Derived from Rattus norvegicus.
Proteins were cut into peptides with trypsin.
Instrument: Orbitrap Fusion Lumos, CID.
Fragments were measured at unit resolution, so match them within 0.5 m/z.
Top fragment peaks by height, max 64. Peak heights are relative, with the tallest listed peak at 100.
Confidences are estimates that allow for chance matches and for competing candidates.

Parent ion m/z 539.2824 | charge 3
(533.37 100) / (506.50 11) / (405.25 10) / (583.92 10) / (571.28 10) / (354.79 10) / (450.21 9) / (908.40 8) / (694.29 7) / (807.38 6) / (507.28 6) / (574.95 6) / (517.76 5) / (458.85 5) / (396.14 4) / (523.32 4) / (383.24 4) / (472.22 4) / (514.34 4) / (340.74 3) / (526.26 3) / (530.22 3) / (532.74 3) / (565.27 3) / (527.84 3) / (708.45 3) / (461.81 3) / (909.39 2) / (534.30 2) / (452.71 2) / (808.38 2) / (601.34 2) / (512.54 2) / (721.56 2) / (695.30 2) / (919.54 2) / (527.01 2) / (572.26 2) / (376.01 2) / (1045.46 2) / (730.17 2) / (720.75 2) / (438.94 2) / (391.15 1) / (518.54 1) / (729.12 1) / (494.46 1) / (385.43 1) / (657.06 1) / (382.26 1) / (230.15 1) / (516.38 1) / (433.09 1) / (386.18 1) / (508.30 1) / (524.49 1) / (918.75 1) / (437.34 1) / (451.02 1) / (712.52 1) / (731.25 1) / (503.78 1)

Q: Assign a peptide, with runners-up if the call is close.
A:
1. [+229.1629]-NQVHTLEDFQR - 99%

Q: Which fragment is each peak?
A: 354.79 is b4++, 405.25 is b5++, 450.21 is y3, 451.02 is y3 iso1, 452.71 is b6-H2O++, 461.81 is b6++, 472.22 is b2, 514.34 is y8-H2O++, 523.32 is y8++, 526.26 is b7++, 533.37 is precursor-H2O+++, 565.27 is y4, 571.28 is b3, 572.26 is b3 iso1, 583.92 is b8++, 694.29 is y5, 695.30 is y5 iso1, 708.45 is b4, 721.56 is b10++, 807.38 is y6, 808.38 is y6 iso1, 908.40 is y7, 909.39 is y7 iso1, 1045.46 is y8